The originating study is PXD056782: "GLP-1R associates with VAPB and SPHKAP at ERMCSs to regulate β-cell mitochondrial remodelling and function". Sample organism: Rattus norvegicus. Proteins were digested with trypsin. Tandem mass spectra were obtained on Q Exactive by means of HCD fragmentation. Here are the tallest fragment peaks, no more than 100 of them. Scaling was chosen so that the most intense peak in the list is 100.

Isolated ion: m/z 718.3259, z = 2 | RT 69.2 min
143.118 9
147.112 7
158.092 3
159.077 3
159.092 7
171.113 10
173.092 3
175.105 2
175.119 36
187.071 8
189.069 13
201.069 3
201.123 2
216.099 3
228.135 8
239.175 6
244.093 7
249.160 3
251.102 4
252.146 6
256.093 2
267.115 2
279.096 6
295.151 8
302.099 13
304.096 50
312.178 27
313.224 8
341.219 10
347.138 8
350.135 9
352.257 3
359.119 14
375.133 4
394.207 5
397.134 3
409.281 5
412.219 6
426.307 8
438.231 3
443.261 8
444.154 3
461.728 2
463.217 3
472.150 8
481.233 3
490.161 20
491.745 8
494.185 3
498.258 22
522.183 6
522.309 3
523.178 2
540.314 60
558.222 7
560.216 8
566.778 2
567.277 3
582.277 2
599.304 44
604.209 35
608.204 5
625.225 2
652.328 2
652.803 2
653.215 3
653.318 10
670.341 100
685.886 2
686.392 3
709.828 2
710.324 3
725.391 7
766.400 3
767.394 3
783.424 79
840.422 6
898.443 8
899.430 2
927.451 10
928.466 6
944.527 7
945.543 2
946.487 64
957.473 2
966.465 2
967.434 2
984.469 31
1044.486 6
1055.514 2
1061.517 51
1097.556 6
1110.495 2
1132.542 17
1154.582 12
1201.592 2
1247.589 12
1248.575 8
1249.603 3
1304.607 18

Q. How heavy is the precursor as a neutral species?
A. First m/z − 1.00728, then × 2: 1434.637 Da.

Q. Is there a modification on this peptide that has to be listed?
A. The answer is no.

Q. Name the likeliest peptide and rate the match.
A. MGDADYLATWHR
Conf.: 99%
Lower-ranked matches: -

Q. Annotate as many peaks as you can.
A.
158.092  y1-NH3
159.077  int DA-CO
159.092  imm W
173.092  int AT
175.119  y1
187.071  int DA
189.069  b2
244.093  int GDA
251.102  int DY-CO
279.096  int DY
295.151  y2-NH3
302.099  int DAD
304.096  b3
312.178  y2
347.138  a4
350.135  int ADY
359.119  int GDAD
375.133  b4
463.217  int ADYL
472.150  b5-H2O
481.233  y3-NH3
490.161  b5
498.258  y3
566.778  y9^2
567.277  y9^2 iso1
582.277  y4-NH3
599.304  y4
625.225  a6
652.328  y5-H2O
652.803  y11^2
653.215  b6
653.318  y5-NH3
670.341  y5
766.400  y6-NH3
783.424  y6
928.466  y7-H2O
946.487  y7
1044.486  y8-NH3
1061.517  y8
1132.542  y9
1247.589  y10
1304.607  y11

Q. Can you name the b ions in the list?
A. b2, b3, b4, b5 and b6.

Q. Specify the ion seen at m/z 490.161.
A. The peak at m/z 490.161 is assigned to b5, which represents the first 5 residues (MGDAD), charge 1+.

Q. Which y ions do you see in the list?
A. y1, y2, y3, y4, y5, y6, y7, y8, y9, y10 and y11.